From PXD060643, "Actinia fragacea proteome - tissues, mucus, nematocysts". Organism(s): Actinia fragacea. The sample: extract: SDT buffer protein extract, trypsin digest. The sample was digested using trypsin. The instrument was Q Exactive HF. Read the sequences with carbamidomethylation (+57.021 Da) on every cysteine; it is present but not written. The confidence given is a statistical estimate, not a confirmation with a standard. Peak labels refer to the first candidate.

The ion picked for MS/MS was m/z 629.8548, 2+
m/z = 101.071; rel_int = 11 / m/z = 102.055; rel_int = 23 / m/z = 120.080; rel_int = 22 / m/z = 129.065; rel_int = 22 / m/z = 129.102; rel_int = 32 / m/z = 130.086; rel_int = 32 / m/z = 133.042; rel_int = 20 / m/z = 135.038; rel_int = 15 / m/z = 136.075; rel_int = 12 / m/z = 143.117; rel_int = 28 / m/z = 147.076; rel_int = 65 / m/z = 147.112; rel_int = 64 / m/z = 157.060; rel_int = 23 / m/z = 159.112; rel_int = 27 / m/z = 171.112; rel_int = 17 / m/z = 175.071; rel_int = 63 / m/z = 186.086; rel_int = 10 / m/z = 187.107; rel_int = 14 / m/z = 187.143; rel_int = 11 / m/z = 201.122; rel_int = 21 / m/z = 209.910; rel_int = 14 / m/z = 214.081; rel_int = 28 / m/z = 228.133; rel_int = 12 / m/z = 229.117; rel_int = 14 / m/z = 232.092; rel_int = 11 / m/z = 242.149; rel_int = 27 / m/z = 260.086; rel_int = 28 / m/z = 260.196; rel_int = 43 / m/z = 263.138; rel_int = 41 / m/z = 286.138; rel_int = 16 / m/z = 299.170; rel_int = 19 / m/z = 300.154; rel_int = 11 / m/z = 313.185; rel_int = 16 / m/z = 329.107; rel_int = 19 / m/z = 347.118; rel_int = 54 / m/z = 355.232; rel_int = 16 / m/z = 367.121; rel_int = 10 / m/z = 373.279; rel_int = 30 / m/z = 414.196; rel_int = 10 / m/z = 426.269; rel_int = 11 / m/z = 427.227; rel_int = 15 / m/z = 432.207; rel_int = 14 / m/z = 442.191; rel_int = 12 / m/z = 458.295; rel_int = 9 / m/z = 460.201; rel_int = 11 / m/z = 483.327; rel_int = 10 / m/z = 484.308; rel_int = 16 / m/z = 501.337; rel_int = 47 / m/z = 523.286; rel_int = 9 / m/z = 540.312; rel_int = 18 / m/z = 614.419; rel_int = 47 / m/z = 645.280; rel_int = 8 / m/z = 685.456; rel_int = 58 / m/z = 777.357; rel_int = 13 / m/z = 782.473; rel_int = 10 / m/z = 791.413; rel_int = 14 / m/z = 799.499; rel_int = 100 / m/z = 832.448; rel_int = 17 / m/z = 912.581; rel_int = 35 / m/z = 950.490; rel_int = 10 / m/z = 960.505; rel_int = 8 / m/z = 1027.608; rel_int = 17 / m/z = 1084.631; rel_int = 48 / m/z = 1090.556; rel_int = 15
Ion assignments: 147.112 y1 +K | 260.196 y2 +I | 373.279 y3 +I | 501.337 y4 +Q | 614.419 y5 +I | 685.456 y6 +A | 799.499 y7 +N | 912.581 y8 +L | 1027.608 y9 +D | 1084.631 y10 +G | 175.071 b2 +SS | 232.092 b3 +G | 347.118 b4 +D | 460.201 b5 +L | 645.280 b7 +NA | 129.102 y1-H2O | 130.086 y1-NH3 | 483.327 y4-H2O | 484.308 y4-NH3 | 782.473 y7-NH3 | 157.060 b2-H2O | 214.081 b3-H2O | 329.107 b4-H2O | 442.191 b5-H2O | 147.076 a2 | 432.207 a5 | 186.086 int(NA) | 201.122 int(DL-CO) | 228.133 int(LN) | 229.117 int(DL) | 242.149 int(IQ) | 260.086 int(SGD) | 286.138 int(GDL) | 299.170 int(LNA) | 313.185 int(AIQ) | 355.232 int(IQI) | 414.196 int(DLNA) | 426.269 int(AIQI) | 427.227 int(NAIQ) | 101.071 immonium Q
Best candidate: SSGDLNAIQIIK
Conf.: 99%
Other possibilities: none
Chemical formula: C54H95N15O19
Theoretical neutral mass: 1257.6929 Da
Mass error: +1.7 ppm
Share of listed intensity explained: 74%
Bonds covered: 10 of 11
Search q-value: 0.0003
Order taken from the database: none